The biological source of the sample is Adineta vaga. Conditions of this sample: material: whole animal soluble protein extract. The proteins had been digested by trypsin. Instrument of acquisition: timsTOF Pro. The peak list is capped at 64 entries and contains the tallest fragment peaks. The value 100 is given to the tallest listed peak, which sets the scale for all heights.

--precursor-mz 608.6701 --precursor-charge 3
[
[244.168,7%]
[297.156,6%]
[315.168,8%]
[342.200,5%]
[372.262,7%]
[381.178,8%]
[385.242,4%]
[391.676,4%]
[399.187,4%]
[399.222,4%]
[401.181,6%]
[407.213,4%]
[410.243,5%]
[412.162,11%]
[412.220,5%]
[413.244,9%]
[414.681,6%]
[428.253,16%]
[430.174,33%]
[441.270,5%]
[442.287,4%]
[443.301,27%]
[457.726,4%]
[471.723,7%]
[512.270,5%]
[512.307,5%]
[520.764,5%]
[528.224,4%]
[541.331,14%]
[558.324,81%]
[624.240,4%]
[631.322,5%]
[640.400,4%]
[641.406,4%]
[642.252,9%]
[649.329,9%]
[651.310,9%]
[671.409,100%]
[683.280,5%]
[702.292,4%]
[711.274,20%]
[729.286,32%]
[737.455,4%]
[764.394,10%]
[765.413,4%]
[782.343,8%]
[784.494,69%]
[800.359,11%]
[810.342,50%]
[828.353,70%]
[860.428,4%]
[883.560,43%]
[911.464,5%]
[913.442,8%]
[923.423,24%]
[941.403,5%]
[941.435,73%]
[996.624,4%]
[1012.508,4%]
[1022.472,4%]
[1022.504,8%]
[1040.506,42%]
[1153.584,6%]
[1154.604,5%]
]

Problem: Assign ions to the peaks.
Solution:
| m/z | ion |
|---|---|
| 244.17 | y2+ +PK |
| 372.26 | y3+ +K |
| 443.30 | y4+ +A |
| 558.32 | y5+ +D |
| 671.41 | y6+ +I |
| 784.49 | y7+ +I |
| 883.56 | y8+ +V |
| 442.29 | y8++ |
| 430.17 | b3+ +EYH |
| 642.25 | b5+ +PD |
| 729.29 | b6+ +S |
| 828.35 | b7+ +V |
| 414.68 | b7++ |
| 941.44 | b8+ +L |
| 1040.51 | b9+ +V |
| 520.76 | b9++ |
| 1153.58 | b10+ +I |
| 412.16 | b3-H2O+ |
| 624.24 | b5-H2O+ |
| 711.27 | b6-H2O+ |
| 810.34 | b7-H2O+ |
| 923.42 | b8-H2O+ |
| 1022.50 | b9-H2O+ |
| 800.36 | a7+ |
| 913.44 | a8+ |
| 1012.51 | a9+ |
| 315.17 | DAK internal |
| 399.19 | PDSV internal |
| 412.22 | DAKP internal |
| 428.25 | IDAK internal |
| 441.27 | VIID internal |
| 512.27 | PDSVL internal |

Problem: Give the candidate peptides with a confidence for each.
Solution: EYHPDSVLVIIDAKPK [very high, 99%]

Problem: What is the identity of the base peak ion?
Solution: m/z 671.409 = y6+; the last 6 residues (IDAKPK), charge 1+.

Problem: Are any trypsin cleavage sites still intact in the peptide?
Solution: Missed sites: 0.